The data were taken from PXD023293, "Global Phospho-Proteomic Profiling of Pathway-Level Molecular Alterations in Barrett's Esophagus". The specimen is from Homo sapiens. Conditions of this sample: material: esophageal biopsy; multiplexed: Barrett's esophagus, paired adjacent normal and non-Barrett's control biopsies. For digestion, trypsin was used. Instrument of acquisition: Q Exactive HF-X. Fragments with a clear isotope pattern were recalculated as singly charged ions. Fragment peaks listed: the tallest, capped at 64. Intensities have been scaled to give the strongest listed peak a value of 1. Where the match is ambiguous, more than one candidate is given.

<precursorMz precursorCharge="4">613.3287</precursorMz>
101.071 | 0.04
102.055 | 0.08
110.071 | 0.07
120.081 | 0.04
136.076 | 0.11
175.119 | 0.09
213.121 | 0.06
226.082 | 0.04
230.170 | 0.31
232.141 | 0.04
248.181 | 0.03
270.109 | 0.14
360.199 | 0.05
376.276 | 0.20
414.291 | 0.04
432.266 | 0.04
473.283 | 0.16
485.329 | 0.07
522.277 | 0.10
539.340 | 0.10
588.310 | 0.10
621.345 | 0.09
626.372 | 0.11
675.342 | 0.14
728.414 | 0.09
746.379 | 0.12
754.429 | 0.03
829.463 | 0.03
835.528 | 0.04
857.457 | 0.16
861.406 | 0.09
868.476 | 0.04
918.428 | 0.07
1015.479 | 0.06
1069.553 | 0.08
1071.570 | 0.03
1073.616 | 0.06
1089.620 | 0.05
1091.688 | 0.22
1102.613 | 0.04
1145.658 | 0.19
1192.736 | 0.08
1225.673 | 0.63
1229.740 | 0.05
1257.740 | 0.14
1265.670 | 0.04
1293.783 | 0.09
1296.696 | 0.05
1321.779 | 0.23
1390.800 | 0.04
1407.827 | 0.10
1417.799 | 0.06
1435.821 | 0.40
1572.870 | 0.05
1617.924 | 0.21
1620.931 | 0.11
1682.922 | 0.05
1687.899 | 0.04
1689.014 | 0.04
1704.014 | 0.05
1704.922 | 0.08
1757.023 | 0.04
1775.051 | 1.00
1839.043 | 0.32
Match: (tmt)-YEVLK(tmt)TENPGDASDLQGR (0.99)
Calculated monoisotopic mass: 2449.2855 Da | Explained intensity: 41% | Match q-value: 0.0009 | Taxon: Homo sapiens
Assignments:
mz,ion
175.119,y1
232.141,y2
360.199,y3
473.283,y4
588.310,y5
675.342,y6
746.379,y7
861.406,y8
918.428,y9
1015.479,y10
522.277,b2
621.345,b3
1091.688,b5
1192.736,b6
1321.779,b7
1435.821,b8
1704.922,b11
1417.799,b8-H2O
1572.870,b10-NH3
1687.899,b11-NH3
1293.783,a7
1407.827,a8
270.109,int PGD
101.071,imm Q
102.055,imm E
136.076,imm Y
230.170,cleaved tag